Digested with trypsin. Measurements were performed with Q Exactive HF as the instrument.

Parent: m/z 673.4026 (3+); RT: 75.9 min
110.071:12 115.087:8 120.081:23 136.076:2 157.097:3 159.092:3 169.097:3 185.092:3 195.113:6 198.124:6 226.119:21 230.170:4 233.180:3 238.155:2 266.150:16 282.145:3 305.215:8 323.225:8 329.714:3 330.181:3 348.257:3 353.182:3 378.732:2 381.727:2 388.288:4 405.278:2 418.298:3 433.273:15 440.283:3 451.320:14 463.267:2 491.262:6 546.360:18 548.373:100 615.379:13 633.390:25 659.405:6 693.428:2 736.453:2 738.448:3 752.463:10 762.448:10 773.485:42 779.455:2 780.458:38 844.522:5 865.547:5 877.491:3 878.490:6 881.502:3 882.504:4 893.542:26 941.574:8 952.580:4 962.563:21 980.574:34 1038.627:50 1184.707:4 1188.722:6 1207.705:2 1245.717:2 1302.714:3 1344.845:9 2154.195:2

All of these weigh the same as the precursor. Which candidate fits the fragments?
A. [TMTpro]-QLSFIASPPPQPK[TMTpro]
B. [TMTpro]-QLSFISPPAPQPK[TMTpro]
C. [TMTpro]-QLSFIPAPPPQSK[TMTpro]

The answer is B, [TMTpro]-QLSFISPPAPQPK[TMTpro]. Counting the matched b and y ions gives 9 for A, 13 for B and 6 for C.

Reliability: confident, 99%
Fragment annotation:
451.320: y1
548.373: y2
773.485: y4
844.522: y5
941.574: y6
1038.627: y7
433.273: b1
546.360: b2
633.390: b3
780.458: b4
893.542: b5
980.574: b6
1245.717: b9
659.405: y3-NH3
378.732: y4-NH3²⁺
615.379: b3-H2O
762.448: b4-H2O
962.563: b6-H2O
405.278: a1
752.463: a4
865.547: a5
952.580: a6
157.097: internal SP-CO
169.097: internal PA
185.092: internal SP
195.113: internal PP
198.124: internal PQ-CO
226.119: internal PQ
266.150: internal PPA
282.145: internal SPP
353.182: internal SPPA
491.262: internal PPAPQ
120.081: F immonium
305.215: whole tag